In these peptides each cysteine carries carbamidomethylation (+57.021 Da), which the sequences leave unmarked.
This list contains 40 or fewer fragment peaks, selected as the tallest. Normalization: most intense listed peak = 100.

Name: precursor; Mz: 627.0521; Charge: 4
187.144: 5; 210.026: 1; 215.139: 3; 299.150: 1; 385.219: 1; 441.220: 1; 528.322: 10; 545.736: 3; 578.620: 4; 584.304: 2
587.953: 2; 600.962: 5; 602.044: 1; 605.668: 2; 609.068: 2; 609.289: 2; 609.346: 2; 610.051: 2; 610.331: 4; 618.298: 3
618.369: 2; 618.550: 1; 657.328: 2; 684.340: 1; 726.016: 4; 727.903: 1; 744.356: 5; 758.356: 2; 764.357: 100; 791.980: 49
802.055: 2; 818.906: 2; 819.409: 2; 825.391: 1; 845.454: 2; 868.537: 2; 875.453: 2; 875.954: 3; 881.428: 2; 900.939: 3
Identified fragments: 657.328 y5 | 744.356 y6 +S | 900.939 y15++ | 600.962 y15+++ | 726.016 y18+++ +CSK | 764.357 y19+++ +D | 802.055 y20+++ +I | 215.139 b2 +TI | 881.428 b15++ | 587.953 b15+++ | 758.356 b13-H2O++ | 187.144 a2
Assignment: TIDCSKPVEDKIM[+15.9949]DISSFEKF
Probability correct: 90%
PTMs: oxidation on M13; Molecular formula: C109H173N25O38S2; Theoretical neutral mass: 2504.1815 Da; Mass error: -0.9 ppm; Backbone bonds with an ion: 6 of 20; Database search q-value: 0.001; Protein: Large ribosomal subunit protein eL22 (CHLRE_07g357850v5, A8JI94); Position in protein: 22-42; Organism: Chlamydomonas reinhardtii; Observed mass: 2504.179 Da

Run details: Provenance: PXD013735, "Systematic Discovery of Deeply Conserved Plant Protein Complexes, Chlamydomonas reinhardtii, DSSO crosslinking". Taxon: Chlamydomonas reinhardtii. Digested with chymotrypsin. The peptide ions were fragmented by CID; the mass spectrometer was Orbitrap Fusion Lumos.